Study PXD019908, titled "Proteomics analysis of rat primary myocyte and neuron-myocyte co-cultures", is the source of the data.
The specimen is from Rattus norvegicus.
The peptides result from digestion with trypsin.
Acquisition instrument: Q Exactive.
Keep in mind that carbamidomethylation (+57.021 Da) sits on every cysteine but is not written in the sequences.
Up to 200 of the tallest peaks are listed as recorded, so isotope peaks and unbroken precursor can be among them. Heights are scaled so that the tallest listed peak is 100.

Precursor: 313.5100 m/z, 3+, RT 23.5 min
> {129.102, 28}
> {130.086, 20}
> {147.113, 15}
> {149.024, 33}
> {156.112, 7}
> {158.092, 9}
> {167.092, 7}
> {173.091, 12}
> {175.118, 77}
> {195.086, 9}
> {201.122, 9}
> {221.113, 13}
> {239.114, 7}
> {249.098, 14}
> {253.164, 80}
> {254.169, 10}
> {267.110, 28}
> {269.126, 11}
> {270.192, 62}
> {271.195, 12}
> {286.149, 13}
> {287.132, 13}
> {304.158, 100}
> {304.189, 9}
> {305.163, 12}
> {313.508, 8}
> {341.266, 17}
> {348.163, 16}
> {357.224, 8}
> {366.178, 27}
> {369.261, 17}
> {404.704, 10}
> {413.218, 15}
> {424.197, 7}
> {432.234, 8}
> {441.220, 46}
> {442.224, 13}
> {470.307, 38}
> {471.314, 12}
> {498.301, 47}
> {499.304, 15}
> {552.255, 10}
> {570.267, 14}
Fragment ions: y_1-17 (158.092); y_1 (175.118); y_3^2 (221.113); int. EH-28 (239.114); int. EH-18 (249.098); b_2-17 (253.164); b_2-17 isotope (254.169); int. EH (267.110); b_2 (270.192); b_2 isotope (271.195); y_2-18 (286.149); y_2-17 (287.132); y_2 (304.158); y_2 isotope (305.163); prec^3 (313.508); a_3 (341.266); int. VEH-18 (348.163); int. VEH (366.178); b_3 (369.261); y_6-17^2 (404.704); y_6^2 (413.218); y_3-17 (424.197); y_3 (441.220); y_3 isotope (442.224); a_4 (470.307); a_4 isotope (471.314); b_4 (498.301); b_4 isotope (499.304); y_4-18 (552.255); y_4 (570.267)
Candidate peptides:
#1 LRVEHER, 99%
Modified residues: none
Elemental formula: C39H67N15O12
Theoretical neutral mass: 937.5094 Da
Error: -1.3 ppm
Share of listed intensity explained: 81%
Backbone bonds with an ion: 6 of 6
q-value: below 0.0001
Protein: Kinesin-1 heavy chain (Kif5b, Q2PQA9)
Location: 747-753
Protein's organism: Rattus norvegicus
Stretches of unproven order: none